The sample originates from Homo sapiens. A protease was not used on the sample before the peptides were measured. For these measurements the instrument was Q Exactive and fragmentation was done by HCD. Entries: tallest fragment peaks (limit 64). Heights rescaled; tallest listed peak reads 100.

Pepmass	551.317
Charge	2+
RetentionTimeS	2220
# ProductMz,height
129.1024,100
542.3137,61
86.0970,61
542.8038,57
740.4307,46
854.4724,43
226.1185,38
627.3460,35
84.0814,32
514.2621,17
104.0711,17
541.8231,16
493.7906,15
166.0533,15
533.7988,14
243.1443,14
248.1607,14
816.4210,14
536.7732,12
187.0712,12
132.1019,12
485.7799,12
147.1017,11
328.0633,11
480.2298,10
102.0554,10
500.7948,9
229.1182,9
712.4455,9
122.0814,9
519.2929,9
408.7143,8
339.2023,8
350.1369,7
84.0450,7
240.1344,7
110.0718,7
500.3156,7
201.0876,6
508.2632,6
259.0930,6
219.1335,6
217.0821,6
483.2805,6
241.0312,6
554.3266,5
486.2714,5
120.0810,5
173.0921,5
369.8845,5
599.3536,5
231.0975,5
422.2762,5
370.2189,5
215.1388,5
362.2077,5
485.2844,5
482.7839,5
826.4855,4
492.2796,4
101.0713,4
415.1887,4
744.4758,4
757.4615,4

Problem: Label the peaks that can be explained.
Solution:
mz,ion
248.1607,y2
362.2077,y3
514.2621,b4
627.3460,b5
740.4307,b6
854.4724,b7
102.0554,y1-H2O
482.7839,b8-H2O++
599.3536,a5
542.3137,p-H2O++
542.8038,p-NH3++
84.0450,immonium E-H2O
84.0814,immonium K-NH3
86.0970,immonium L/I

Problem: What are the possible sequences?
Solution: {"REVEILNKT": "high, 99%"}

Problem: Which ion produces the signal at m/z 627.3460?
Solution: You are looking at b5 at m/z 627.3460, which corresponds to the first 5 residues (REVEI), charge 1+.

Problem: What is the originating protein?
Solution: Rap guanine nucleotide exchange factor 1 (RAPGEF1, Q13905), residues 239 to 247.

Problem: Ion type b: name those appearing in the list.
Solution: b4, b5, b6 and b7.

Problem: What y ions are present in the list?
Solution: y2 and y3.